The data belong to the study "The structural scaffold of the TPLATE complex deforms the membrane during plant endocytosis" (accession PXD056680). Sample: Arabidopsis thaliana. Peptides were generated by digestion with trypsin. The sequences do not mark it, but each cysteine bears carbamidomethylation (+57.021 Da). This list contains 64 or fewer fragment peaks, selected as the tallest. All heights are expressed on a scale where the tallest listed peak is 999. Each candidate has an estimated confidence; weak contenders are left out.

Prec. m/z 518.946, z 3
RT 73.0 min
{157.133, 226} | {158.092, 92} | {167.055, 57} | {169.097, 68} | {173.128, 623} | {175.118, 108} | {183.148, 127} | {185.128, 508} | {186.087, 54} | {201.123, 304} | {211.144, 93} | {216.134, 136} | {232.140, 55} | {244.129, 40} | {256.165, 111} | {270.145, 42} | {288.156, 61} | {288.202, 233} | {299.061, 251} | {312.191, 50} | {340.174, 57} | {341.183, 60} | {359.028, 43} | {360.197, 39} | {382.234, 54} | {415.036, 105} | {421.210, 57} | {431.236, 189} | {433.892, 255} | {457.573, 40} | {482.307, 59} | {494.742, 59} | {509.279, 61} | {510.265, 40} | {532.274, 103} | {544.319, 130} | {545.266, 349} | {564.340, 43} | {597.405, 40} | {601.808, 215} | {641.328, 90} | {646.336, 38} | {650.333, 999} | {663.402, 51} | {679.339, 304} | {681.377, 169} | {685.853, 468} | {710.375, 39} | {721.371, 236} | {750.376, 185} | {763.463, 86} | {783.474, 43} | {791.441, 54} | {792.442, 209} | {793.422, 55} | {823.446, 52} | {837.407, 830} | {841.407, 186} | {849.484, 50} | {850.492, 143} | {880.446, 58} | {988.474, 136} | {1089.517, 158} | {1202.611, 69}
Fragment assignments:
| m/z | ion |
|---|---|
| 175.118 | y1+ |
| 232.140 | y2+ |
| 360.197 | y3+ |
| 431.236 | y4+ |
| 544.319 | y5+ |
| 681.377 | y6+ |
| 841.407 | y7+ |
| 421.210 | y7++ |
| 988.474 | y8+ |
| 494.742 | y8++ |
| 1089.517 | y9+ |
| 545.266 | y9++ |
| 1202.611 | y10+ |
| 601.808 | y10++ |
| 650.333 | y11++ |
| 433.892 | y11+++ |
| 685.853 | y12++ |
| 457.573 | y12+++ |
| 721.371 | y13++ |
| 185.128 | b2+ |
| 256.165 | b3+ |
| 158.092 | y1-NH3+ |
| 641.328 | y11-H2O++ |
| 157.133 | a2+ |
| 169.097 | AP internal |
| 183.148 | PL-CO internal |
| 186.087 | QG internal |
| 211.144 | PL internal |
| 312.191 | PLT internal |
Likeliest peptide: IAAPLTFCHIAQGR
Estimated confidence: secure
Elemental formula: C69H111N21O18S; Calculated monoisotopic mass: 1553.8137 Da; Matched intensity: 54%; Stretches of unproven order: none